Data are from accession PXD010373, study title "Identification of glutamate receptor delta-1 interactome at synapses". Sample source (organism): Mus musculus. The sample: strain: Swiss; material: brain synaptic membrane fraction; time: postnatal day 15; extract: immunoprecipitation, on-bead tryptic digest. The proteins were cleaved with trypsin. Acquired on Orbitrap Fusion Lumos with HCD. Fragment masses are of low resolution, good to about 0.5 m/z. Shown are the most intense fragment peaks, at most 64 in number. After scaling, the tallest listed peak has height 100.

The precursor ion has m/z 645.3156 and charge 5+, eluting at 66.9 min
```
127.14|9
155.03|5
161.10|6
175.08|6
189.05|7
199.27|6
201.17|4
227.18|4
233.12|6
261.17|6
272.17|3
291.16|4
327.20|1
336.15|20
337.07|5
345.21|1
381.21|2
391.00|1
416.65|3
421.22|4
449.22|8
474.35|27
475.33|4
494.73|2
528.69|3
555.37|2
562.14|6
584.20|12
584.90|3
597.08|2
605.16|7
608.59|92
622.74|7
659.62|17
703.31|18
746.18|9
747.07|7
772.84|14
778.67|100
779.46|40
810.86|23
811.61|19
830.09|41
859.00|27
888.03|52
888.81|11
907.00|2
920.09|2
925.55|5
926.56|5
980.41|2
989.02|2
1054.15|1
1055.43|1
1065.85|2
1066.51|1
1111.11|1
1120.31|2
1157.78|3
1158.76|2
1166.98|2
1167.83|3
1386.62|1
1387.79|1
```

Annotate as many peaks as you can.
175.08 y1, 474.35 y3, 416.65 y6^2, 907.00 y15^2, 605.16 y15^3, 659.62 y16^3, 703.31 y17^3, 746.18 y18^3, 778.67 y19^3, 830.09 y21^3, 859.00 y22^3, 888.03 y23^3, 925.55 y24^3, 189.05 b2, 336.15 b3, 449.22 b4, 161.10 a2, 421.22 a4, 772.84 y19-17^3 or y19-18^3, 810.86 y20^3 or b15-18^2, 475.33 y3 13C

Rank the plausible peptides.
GMFLISSGPPEMYEVHAASRDDRTTWIR - 0.99

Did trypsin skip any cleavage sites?
2 missed, following R20 and R23.

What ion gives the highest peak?
m/z 778.67 is labelled y19^3, which refers to the last 19 residues (PEMYEVHAASRDDRTTWIR), charge 3+.

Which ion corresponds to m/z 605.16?
m/z 605.16 is y15^3: the last 15 residues (EVHAASRDDRTTWIR), charge 3+.